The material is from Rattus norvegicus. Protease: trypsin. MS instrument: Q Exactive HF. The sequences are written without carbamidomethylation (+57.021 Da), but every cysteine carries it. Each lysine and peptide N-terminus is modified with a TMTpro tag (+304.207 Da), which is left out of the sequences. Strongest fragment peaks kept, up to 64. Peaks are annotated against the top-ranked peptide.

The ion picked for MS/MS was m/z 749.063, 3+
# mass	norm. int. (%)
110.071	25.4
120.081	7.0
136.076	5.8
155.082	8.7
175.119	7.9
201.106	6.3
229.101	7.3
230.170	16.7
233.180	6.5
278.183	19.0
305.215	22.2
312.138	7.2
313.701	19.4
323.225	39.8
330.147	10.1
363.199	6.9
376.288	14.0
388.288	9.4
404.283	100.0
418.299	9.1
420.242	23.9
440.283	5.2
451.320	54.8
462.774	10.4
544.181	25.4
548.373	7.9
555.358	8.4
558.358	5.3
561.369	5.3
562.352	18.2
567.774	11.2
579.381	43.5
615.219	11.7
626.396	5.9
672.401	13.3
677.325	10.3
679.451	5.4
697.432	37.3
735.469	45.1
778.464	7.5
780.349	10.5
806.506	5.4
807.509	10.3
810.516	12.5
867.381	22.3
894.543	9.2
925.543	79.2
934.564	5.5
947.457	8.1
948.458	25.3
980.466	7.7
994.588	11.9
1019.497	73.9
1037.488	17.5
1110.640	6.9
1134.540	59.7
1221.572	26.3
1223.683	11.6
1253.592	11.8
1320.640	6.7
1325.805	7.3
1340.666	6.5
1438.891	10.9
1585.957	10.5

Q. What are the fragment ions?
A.
175.12 y1
363.20 y3
780.35 y7
867.38 y8
980.47 y9
1037.49 y10
1134.54 y11
567.77 y11++
1221.57 y12
1320.64 y13
418.30 b1
555.36 b2
278.18 b2++
626.40 b3
313.70 b3++
697.43 b4
810.52 b5
925.54 b6
110.07 immonium H
305.22 tag ion

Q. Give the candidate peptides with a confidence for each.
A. LHAALDVSPGLSSQSDTSR [99%]

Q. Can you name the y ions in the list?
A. y1, y3, y7, y8, y9, y10, y11, y12 and y13.

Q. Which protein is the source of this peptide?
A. Coiled-coil domain-containing protein 141 (Ccdc141, D3ZEY0), residues 1362 to 1380 (other genes whose proteins hold it: 1).